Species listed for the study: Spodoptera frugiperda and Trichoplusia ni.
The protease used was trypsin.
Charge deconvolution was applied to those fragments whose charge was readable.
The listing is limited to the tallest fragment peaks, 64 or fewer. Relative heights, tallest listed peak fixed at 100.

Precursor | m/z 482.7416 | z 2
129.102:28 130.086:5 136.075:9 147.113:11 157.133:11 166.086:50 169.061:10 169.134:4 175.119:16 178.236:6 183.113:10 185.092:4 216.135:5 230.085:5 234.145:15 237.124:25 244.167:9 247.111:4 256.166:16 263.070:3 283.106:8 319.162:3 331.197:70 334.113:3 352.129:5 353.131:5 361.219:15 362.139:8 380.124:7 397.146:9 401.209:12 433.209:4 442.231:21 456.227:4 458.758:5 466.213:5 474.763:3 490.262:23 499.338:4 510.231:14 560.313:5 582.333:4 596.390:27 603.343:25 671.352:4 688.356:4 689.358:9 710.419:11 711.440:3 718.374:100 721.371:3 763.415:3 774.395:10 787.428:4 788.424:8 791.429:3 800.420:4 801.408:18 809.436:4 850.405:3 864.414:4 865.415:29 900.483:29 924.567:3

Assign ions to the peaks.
[(175.119, "y1"), (361.219, "y3"), (490.262, "y4"), (603.343, "y5"), (718.374, "y6"), (865.415, "y7"), (433.209, "y7^2+"), (247.111, "b2"), (362.139, "b3"), (237.124, "y4-NH3^2+"), (801.408, "y7-CH4SO"), (401.209, "y7-CH4SO^2+"), (183.113, "b2-CH4SO")]

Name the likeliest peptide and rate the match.
VM[Oxidation]DLESVR
ID confidence: 99%